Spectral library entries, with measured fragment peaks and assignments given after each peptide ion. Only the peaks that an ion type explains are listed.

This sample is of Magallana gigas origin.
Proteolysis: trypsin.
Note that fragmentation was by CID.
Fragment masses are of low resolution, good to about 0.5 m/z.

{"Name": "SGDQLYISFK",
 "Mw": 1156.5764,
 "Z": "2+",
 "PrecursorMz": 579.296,
 "peakList": {"260.19": [13, "b3"],"294.31": [9, "y2"],"381.29": [79, "y3"],"382.27": [11, "y3 isotope"],"388.15": [17, "b4"],"449.90": [5, "y7^2"],"473.29": [8, "a5"],"483.19": [10, "b5-18"],"484.20": [21, "b5-17"],"494.29": [44, "y4"],"495.28": [9, "y4 isotope"],"501.22": [41, "b5"],"502.25": [8, "b5 isotope"],"536.06": [12, "y9^2"],"570.06": [79, "precursor-18^2"],"639.31": [13, "y5-18"],"646.20": [13, "b6-18"],"657.33": [100, "y5"],"658.30": [24, "y5 isotope"],"664.30": [23, "b6"],"665.33": [9, "b6 isotope"],"759.36": [15, "b7-18"],"770.39": [51, "y6"],"771.40": [17, "y6 isotope"],"777.34": [44, "b7"],"778.36": [13, "b7 isotope"],"864.26": [9, "b8"],"898.49": [17, "y7"],"899.50": [6, "y7 isotope"],"1013.47": [7, "y8"]}}
Estimated confidence: firm

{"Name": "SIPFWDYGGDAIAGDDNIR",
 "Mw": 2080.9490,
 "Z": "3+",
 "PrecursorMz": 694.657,
 "peakList": {"380.69": [9, "y7^2"],"402.27": [12, "y3"],"517.24": [36, "y4"],"518.24": [9, "y4 isotope"],"587.29": [8, "y12^2"],"605.13": [17, "b11^2"],"631.40": [8, "b5"],"632.33": [19, "y5"],"652.97": [7, "b12-18^2"],"661.87": [52, "b12^2"],"689.30": [27, "y6"],"726.53": [12, "y14^2"],"760.36": [100, "y7"],"761.35": [16, "y7 isotope"],"819.51": [21, "y15^2"],"873.33": [9, "y8"],"941.56": [77, "y17^2"],"954.64": [18, "b18^2"],"1209.45": [38, "b11"],"1210.46": [15, "b11 isotope"],"1322.65": [8, "b12"]}}
Estimated confidence: firm

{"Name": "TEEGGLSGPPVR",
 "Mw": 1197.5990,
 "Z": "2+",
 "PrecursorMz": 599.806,
 "peakList": {"203.08": [9, "a2"],"231.06": [21, "b2"],"360.25": [10, "b3"],"456.21": [8, "b5-18"],"468.32": [62, "y4"],"469.30": [13, "y4 isotope"],"484.88": [30, "y10^2"],"525.27": [78, "y5"],"526.30": [21, "y5 isotope"],"559.16": [6, "a6"],"587.21": [42, "b6"],"588.23": [18, "b6 isotope"],"590.56": [74, "precursor-18^2"],"612.33": [100, "y6"],"613.31": [24, "y6 isotope"],"656.31": [13, "b7-18"],"674.30": [24, "b7"],"713.30": [22, "b8-18"],"725.45": [16, "y7"],"726.38": [6, "y7 isotope"],"731.25": [18, "b8"],"732.34": [6, "b8 isotope"],"782.38": [15, "y8"],"839.42": [38, "y9"],"840.46": [17, "y9 isotope"],"968.48": [65, "y10"],"969.45": [28, "y10 isotope"],"1024.43": [7, "b11"]}}
Estimated confidence: firm

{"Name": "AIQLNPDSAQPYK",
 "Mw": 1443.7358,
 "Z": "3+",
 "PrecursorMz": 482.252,
 "peakList": {"147.16": [11, "y1"],"157.14": [11, "a2"],"185.15": [30, "b2"],"313.28": [20, "b3"],"347.45": [17, "y6^2"],"376.95": [19, "b7^2"],"389.29": [12, "y3-18"],"407.25": [85, "y3"],"420.49": [19, "b8^2"],"426.33": [43, "b4"],"446.86": [100, "b9-18^2"],"453.30": [88, "y8^2"],"510.52": [58, "y9^2"],"535.26": [57, "y4"],"536.27": [20, "y4 isotope"],"540.26": [89, "b5"],"541.24": [26, "b5 isotope"],"606.30": [15, "y5"],"630.99": [79, "y11^2"],"641.05": [53, "b12-18^2"],"693.39": [50, "y6"],"694.39": [18, "y6 isotope"]}}
Estimated confidence: firm